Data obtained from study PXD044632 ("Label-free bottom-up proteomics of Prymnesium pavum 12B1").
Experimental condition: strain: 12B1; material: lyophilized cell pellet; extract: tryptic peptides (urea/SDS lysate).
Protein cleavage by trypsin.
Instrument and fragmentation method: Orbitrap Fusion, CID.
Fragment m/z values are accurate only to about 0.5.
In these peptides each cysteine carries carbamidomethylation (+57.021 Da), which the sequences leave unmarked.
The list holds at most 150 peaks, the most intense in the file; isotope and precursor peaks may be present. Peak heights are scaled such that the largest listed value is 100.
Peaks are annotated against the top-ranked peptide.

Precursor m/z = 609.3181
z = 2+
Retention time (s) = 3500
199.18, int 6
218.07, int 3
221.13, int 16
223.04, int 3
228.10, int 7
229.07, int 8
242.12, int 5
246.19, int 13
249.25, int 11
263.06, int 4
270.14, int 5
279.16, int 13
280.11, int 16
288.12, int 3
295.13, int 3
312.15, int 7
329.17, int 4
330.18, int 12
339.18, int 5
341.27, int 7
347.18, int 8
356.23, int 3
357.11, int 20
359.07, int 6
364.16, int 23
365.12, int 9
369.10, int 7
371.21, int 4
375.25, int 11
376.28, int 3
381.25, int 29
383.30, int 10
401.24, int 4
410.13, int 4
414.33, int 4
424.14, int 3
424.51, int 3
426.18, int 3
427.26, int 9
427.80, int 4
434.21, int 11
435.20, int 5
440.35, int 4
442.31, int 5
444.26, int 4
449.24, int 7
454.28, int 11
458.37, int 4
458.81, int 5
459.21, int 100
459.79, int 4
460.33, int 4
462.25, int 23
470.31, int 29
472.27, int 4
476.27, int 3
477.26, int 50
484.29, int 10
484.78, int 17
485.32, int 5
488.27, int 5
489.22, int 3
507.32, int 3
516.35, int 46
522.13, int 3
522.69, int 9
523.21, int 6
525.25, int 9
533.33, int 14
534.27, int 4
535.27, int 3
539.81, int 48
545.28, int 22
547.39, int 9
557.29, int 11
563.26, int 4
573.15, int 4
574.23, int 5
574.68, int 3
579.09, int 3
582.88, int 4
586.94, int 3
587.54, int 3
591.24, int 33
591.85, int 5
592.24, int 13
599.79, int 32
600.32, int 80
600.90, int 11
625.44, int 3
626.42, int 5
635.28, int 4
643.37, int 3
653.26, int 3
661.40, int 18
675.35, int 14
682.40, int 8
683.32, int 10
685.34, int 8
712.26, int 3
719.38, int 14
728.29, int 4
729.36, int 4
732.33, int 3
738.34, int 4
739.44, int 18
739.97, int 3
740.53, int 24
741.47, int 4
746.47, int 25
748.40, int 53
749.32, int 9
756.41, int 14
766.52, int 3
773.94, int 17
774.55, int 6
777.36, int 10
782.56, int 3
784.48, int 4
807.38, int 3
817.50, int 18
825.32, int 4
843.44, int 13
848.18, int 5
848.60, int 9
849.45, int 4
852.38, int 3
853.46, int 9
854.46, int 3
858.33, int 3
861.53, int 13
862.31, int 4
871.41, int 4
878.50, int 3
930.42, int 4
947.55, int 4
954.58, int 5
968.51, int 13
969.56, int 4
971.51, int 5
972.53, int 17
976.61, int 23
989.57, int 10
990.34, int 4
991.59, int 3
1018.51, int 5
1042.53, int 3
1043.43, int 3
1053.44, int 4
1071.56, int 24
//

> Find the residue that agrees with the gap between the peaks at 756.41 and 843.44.
The gap amounts to 87.03; the matching residue is serine (S) at residue mass 87.03.

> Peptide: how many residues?
12 residues in total.

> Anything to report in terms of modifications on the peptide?
No, none to report.

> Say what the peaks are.
246.19: y2 +VK
375.25: y3 +E
462.25: y4 +S
533.33: y5 +A
661.40: y6 +Q
748.40: y7 +S
861.53: y8 +L
976.61: y9 +D
545.28: y10++ +I
242.12: b3 +GAI
357.11: b4 +D
470.31: b5 +L
557.29: b6 +S
685.34: b7 +Q
756.41: b8 +A
843.44: b9 +S
972.53: b10 +E
1071.56: b11 +V
444.26: y4-H2O
643.37: y6-H2O
339.18: b4-H2O
739.44: b8-NH3
954.58: b10-H2O
329.17: a4
442.31: a5
600.32: precursor-H2O++
376.28: y3 13C
534.27: y5 13C
749.32: y7 13C

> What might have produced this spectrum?
GAIDLSQASEVK
Est. probability: 0.99